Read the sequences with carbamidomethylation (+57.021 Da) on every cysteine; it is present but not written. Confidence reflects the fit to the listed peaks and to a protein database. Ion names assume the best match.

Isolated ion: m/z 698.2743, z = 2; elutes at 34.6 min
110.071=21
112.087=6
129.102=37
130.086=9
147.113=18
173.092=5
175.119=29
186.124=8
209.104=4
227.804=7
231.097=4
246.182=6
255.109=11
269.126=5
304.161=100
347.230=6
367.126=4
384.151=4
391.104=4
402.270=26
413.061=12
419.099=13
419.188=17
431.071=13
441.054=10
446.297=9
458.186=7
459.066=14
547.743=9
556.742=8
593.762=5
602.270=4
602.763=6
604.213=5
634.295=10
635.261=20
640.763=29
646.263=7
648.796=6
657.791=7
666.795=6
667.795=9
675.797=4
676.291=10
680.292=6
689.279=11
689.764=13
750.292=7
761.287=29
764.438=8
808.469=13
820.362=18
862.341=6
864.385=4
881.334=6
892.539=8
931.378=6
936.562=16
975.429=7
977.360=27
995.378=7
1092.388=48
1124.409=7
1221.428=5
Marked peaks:
- y1 +R, 175.12
- y2 +E, 304.16
- y3 +D, 419.19
- y5 +TD, 635.26
- y6 +D, 750.29
- y7 +M, 881.33
- y8 +N, 995.38
- y9 +E, 1124.41
- y10^2+ +R, 640.76
- b5, 646.26
- b6 +D, 761.29
- b7 +T, 862.34
- b8 +D, 977.36
- b9 +D, 1092.39
- b10 +E, 1221.43
- b2-NH3, 255.11
- b3-NH3, 384.15
- parent-H2O^2+, 689.28
- parent-NH3^2+, 689.76
- Imm-R-NH3, 112.09
Matches: {"DRENMDTDDER": "firm, 99%"}
Chemical formula: C51H82N18O26S; Theoretical neutral mass: 1394.5368 Da; Precursor error: -2.0 ppm; Intensity explained: 48%; Backbone bonds with an ion: 10 of 10; From protein: 60S ribosomal export protein NMD3 (Nmd3, Q99L48); Position in protein: 427-437; Protein's organism: Mus musculus; Precursor neutral mass: 1394.534 Da; Stretches of unproven order: none

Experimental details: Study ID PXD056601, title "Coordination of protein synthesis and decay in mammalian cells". Sample organism: Mus musculus. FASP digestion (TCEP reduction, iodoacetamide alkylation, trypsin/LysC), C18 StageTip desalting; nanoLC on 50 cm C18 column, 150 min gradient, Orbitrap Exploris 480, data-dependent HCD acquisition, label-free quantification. Proteins were cut into peptides with trypsin. Precursors were fragmented using HCD; instrument: Orbitrap Exploris 480.